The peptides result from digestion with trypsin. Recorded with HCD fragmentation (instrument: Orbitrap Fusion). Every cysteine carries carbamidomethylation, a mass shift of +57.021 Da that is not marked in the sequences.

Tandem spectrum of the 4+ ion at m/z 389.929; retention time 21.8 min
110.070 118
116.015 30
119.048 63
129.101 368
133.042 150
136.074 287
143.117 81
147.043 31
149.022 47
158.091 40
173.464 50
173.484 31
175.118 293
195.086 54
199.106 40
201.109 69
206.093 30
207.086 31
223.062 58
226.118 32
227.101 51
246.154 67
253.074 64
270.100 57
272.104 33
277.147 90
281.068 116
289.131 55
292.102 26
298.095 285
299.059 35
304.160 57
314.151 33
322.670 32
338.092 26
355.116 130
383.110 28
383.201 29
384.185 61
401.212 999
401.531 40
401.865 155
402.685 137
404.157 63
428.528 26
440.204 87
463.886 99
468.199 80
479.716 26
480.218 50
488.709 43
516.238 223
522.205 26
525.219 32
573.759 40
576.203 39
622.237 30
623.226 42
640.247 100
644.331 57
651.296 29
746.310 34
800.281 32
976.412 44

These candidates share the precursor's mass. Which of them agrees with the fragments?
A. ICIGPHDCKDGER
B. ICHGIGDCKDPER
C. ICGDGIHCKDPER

The answer is ICHGIGDCKDPER, option B. Matched b and y fragment ions: 3 for A, 14 for B and 9 for C.

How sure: high
Peak annotations: 175.12 y1; 304.16 y2; 401.21 y3; 201.11 y3++; 516.24 y4; 644.33 y5; 322.67 y5++; 402.69 y6++; 976.41 y8; 488.71 y8++; 573.76 y10++; 428.53 y11+++; 206.09 b3++; 468.20 b4; 158.09 y1-NH3; 383.20 y3-H2O; 384.19 y3-NH3; 440.20 a4; 195.09 HG internal; 199.11 PE-CO internal; 227.10 PE internal; 270.10 CH-CO internal; 289.13 CK internal; 298.10 CH internal; 355.12 CHG internal; 404.16 DCK internal; 110.07 imm. H; 133.04 imm. C(cam)